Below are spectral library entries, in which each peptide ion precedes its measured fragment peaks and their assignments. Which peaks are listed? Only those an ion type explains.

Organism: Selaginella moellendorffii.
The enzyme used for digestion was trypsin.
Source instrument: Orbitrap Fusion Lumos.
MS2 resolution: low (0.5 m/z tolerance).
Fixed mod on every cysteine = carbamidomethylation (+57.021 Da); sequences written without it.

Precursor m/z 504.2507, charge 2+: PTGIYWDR
171.27: 10.2% "a2"
341.39: 18.5% "a4"
369.38: 22.5% "b4"
476.32: 23.5% "y3"
495.20: 64.9% "parent-H2O++"
532.48: 7.8% "b5"
639.40: 99.3% "y4"
640.41: 29.1% "y4 iso1"
752.48: 9.3% "y5"
809.55: 100.0% "y6"
810.55: 42.5% "y6 iso1"
910.68: 38.4% "y7"
911.64: 20.2% "y7 iso1"
Est. probability: 99%

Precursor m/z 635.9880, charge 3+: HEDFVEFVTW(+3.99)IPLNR
452.58: 10.2% "y7++"
499.41: 62.3% "y4"
500.48: 17.0% "y4 iso1"
553.11: 23.5% "b9++"
612.59: 12.0% "y5"
647.88: 8.3% "b10++"
704.72: 100.0% "b11++"
753.01: 8.9% "b12++"
757.54: 15.2% "b6"
802.82: 14.0% "y6"
904.73: 15.9% "b7"
905.58: 8.6% "b7 iso1"
1003.60: 21.0% "b8"
1004.67: 12.4% "b8 iso1"
Est. probability: 90%

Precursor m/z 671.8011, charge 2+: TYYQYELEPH
237.19: 19.6% "a2"
265.18: 11.3% "b2"
382.24: 27.8% "y3"
428.19: 18.9% "b3"
495.35: 16.0% "y4"
624.52: 26.3% "y5"
662.74: 67.5% "parent-H2O++"
719.46: 22.3% "b5"
787.53: 57.2% "y6"
788.52: 17.0% "y6 iso1"
848.45: 12.8% "b6"
898.66: 11.8% "y7-NH3"
915.67: 38.0% "y7"
943.58: 13.7% "b7-H2O"
961.62: 59.8% "b7"
962.71: 16.5% "b7 iso1"
1078.69: 100.0% "y8"
1079.71: 45.2% "y8 iso1"
1090.65: 25.2% "b8"
1091.72: 14.0% "b8 iso1"
Est. probability: 99%